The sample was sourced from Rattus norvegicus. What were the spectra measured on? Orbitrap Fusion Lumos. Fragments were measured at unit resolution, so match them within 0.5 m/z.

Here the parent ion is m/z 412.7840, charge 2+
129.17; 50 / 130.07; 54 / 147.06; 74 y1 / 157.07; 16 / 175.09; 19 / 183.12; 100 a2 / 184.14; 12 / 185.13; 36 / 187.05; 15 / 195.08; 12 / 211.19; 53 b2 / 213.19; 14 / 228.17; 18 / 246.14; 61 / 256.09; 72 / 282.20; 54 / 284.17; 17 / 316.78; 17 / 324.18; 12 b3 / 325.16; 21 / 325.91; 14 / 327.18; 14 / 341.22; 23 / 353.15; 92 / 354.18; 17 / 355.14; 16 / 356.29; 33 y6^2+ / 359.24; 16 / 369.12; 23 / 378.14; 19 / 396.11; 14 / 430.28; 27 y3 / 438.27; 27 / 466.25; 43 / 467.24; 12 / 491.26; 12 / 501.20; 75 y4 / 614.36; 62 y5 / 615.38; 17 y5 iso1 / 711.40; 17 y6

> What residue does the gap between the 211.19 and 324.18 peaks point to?
The step is 112.99; leucine or isoleucine (L/I) has residue mass 113.08 and matches it.

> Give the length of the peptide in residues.
7 residues in total.

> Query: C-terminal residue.
Lysine (K)

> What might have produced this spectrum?
1. IPLAIK(ac)K - 0.99

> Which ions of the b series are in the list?
b2 and b3.